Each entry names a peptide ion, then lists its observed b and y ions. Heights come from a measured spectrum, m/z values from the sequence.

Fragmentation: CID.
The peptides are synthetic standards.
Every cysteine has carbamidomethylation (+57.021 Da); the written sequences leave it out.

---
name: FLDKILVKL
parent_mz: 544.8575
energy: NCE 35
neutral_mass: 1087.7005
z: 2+
mass: [260.197, 261.160, 309.186, 357.268, 359.265, 376.187, 414.781, 471.323, 472.349, 479.310, 504.282, 585.433, 617.366, 713.528, 730.450, 828.555, 829.518, 941.639, 957.613]
y: [23, 14, 1, 2, 9, 9, 9, 7, 11, 16, 5, 10, 11, 10, 21, 32, 100, 2, 2]
assignment: ["y2", "b2", "b5 2+", "y6 2+", "y3", "b3", "y7 2+", "y8 2+", "y4", "b8 2+", "b4", "y5", "b5", "y6", "b6", "y7", "b7", "y8", "b8"]

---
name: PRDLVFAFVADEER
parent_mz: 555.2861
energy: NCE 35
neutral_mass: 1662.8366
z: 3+
mass: [175.119, 185.098, 217.106, 254.161, 291.174, 304.162, 310.138, 359.672, 364.708, 369.188, 400.227, 433.204, 433.206, 468.725, 473.761, 482.272, 523.295, 542.259, 548.231, 581.341, 591.793, 616.327, 619.268, 648.335, 680.848, 705.849, 718.337, 728.409, 745.370, 783.899, 799.446, 865.405, 936.442, 946.515, 1045.583, 1083.510]
y: [6, 2, 1, 58, 1, 5, 2, 12, 2, 3, 19, 21, 21, 11, 42, 4, 100, 6, 23, 12, 2, 20, 94, 3, 12, 35, 29, 6, 13, 2, 13, 13, 4, 18, 1, 1]
assignment: ["y1", "b3 2+", "y3 2+", "b2", "b5 2+", "y2", "y5 2+", "y6 2+", "b6 2+", "b3", "b7 2+", "y3", "y7 2+", "y8 2+", "b8 2+", "b4", "b9 2+", "y9 2+", "y4", "b5", "y10 2+", "b11 2+", "y5", "y11 2+", "b12 2+", "y12 2+", "y6", "b6", "b13 2+", "y13 2+", "b7", "y7", "y8", "b8", "b9", "y9"]

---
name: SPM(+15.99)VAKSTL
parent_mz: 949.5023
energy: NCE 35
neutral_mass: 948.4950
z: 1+
mass: [320.182, 332.127, 431.196, 448.277, 502.233, 519.314, 618.382, 630.328, 717.360, 765.417, 818.408, 862.470]
y: [1, 6, 42, 38, 100, 32, 16, 59, 57, 32, 73, 3]
assignment: ["y3", "b3", "b4", "y4", "b5", "y5", "y6", "b6", "b7", "y7", "b8", "y8"]

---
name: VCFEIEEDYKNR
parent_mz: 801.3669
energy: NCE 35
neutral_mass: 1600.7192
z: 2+
mass: [260.106, 289.162, 407.175, 412.698, 417.257, 477.220, 533.762, 536.217, 580.320, 598.283, 649.301, 657.290, 671.817, 695.347, 714.311, 751.833, 778.344, 824.390, 907.387, 953.432, 1022.414, 1066.516, 1185.477, 1195.559, 1313.572, 1342.627, 1427.615, 1502.658]
y: [16, 8, 11, 1, 11, 1, 2, 24, 68, 5, 10, 1, 64, 37, 2, 50, 10, 50, 6, 100, 16, 61, 6, 33, 2, 52, 3, 1]
assignment: ["b2", "y2", "b3", "y6 2+", "y3", "y7 2+", "y8 2+", "b4", "y4", "y9 2+", "b5", "b10 2+", "y10 2+", "y5", "b11 2+", "y11 2+", "b6", "y6", "b7", "y7", "b8", "y8", "b9", "y9", "b10", "y10", "b11", "y11"]

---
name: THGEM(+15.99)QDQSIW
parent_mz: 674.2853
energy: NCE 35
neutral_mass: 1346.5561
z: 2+
mass: [205.097, 239.114, 286.610, 296.135, 318.181, 350.640, 405.213, 408.153, 425.178, 472.182, 515.698, 533.272, 572.213, 572.240, 623.761, 648.299, 700.272, 776.357, 815.299, 923.393, 943.357, 1030.389, 1052.435, 1109.457, 1143.474]
y: [14, 1, 1, 1, 10, 1, 3, 1, 2, 9, 28, 6, 100, 100, 1, 3, 5, 3, 10, 2, 22, 21, 1, 1, 85]
assignment: ["y1", "b2", "b5 2+", "b3", "y2", "b6 2+", "y3", "b7 2+", "b4", "b8 2+", "b9 2+", "y4", "b5", "b10 2+", "y10 2+", "y5", "b6", "y6", "b7", "y7", "b8", "b9", "y8", "y9", "b10"]

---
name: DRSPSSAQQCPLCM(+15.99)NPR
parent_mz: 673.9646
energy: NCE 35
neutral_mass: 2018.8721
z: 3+
mass: [267.129, 272.130, 272.135, 272.172, 347.144, 351.164, 359.167, 386.215, 403.686, 415.194, 452.212, 456.220, 479.223, 532.228, 533.250, 543.252, 559.238, 596.257, 607.765, 630.284, 660.286, 664.307, 693.281, 695.805, 701.321, 739.321, 744.322, 782.837, 806.365, 817.840, 829.380, 831.363, 874.861, 874.879, 903.418, 923.387, 957.438, 1063.448, 1117.469, 1191.507, 1327.606, 1477.635]
y: [1, 13, 13, 13, 5, 4, 4, 10, 1, 9, 55, 1, 26, 37, 16, 6, 79, 13, 3, 6, 10, 21, 22, 3, 15, 3, 13, 1, 4, 12, 16, 8, 34, 34, 100, 3, 18, 22, 20, 5, 2, 1]
assignment: ["y4 2+", "b5 2+", "b2", "y2", "y5 2+", "b7 2+", "b3", "y3", "y6 2+", "b8 2+", "y7 2+", "b4", "b9 2+", "y8 2+", "y4", "b5", "b10 2+", "y9 2+", "b11 2+", "b6", "y10 2+", "b12 2+", "y5", "y11 2+", "b7", "y12 2+", "b13 2+", "y13 2+", "y6", "b14 2+", "b8", "y14 2+", "b15 2+", "y15 2+", "y7", "b16 2+", "b9", "y8", "b10", "y9", "b12", "y12"]